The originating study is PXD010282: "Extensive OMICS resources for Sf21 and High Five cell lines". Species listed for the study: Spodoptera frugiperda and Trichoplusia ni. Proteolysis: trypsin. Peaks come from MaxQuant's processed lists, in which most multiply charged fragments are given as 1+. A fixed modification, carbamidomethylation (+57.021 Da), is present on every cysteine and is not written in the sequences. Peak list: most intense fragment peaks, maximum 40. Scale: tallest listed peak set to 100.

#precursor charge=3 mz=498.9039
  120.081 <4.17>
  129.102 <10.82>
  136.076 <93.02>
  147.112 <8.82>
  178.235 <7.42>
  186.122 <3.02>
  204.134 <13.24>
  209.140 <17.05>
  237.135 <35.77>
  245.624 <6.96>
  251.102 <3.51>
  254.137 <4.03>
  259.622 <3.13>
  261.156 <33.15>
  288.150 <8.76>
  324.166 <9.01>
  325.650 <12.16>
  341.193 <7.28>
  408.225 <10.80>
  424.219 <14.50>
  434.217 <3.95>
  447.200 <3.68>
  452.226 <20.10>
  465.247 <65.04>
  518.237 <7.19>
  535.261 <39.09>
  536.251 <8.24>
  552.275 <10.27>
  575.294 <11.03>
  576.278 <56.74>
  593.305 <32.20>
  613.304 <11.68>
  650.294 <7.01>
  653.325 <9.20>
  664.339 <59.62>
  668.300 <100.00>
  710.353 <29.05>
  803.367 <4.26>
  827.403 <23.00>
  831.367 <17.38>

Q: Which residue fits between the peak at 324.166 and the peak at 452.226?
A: The interval measures 128.060 and matches glutamine (Q), residue mass 128.059.

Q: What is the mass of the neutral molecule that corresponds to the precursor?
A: Mass (neutral) 1493.690 Da, computed as (m/z − 1.00728) × 3.

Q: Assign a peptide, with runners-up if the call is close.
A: {"HVSQTDYAQGFGGK": "99%"}

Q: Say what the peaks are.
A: b6 668.300 | immonium Y 136.076 | y5 465.247 | y7 664.339 | y6-NH3 576.278 | b5-H2O 535.261 | b2 237.135 | y3 261.156 | y6 593.305 | y8 827.403 | b4 452.226 | b7 831.367 | a2 209.140 | y2 204.134 | b6-H2O++ 325.650 | y1-H2O 129.102 | y4 408.225 | b3 324.166 | y1 147.112 | b5-NH3 536.251 | b6-H2O 650.294 | a7 803.367 | immonium F 120.081 | b4-H2O 434.217 | y2-H2O 186.122

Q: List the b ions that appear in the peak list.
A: b2, b3, b4, b6 and b7.

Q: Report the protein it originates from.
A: Src substrate cortactin isoform X1 (LOC118278106, A0A9R0DHL2, Spodoptera frugiperda), residues 142 to 155; the same sequence is also encoded elsewhere (other genes: 2).

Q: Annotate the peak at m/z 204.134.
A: The peak at m/z 204.134 is the ion y2, which here means the last 2 residues (GK), charge 1+.

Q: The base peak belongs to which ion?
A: The peak at m/z 668.300 is the ion b6, which here means the first 6 residues (HVSQTD), charge 1+.